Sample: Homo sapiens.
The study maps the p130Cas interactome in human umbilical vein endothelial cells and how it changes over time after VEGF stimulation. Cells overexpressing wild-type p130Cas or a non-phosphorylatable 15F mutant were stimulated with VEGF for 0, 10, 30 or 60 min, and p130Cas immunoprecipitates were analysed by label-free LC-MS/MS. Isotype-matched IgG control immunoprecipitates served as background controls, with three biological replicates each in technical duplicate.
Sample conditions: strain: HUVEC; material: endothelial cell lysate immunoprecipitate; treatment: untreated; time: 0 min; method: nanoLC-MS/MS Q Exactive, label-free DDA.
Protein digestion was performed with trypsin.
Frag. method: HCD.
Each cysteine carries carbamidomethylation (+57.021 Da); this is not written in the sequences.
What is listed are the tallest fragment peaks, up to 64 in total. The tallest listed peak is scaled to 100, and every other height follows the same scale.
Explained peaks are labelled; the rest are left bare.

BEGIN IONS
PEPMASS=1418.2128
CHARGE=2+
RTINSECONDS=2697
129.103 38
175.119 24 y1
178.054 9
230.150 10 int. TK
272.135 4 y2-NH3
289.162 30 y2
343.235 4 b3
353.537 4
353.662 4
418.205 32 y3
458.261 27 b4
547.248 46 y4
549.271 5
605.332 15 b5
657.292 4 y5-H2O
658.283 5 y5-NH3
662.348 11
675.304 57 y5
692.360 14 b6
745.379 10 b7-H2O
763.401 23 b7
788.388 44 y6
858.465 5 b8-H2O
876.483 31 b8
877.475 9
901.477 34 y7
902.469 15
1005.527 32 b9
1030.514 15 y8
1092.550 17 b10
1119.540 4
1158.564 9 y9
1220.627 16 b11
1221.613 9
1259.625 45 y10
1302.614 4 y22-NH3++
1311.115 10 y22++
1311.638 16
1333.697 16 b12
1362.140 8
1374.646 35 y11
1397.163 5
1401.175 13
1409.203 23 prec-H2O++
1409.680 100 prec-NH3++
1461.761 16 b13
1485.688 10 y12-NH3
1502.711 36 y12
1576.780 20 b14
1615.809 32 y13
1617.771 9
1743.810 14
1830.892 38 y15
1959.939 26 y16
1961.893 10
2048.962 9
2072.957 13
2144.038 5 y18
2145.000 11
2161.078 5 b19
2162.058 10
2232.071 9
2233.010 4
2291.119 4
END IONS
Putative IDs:
- LTKDFSALESQLQDTQELLQEENR (confidence 0.99)
Modified residues: none
Molecular formula: C120H195N33O46
Precursor mass error: +6.2 ppm
Bonds covered: 22 of 23
From protein: Myosin-9 (MYH9, P35579)
Location: 1299-1322
Organism: Homo sapiens
Observed mass: 2834.411 Da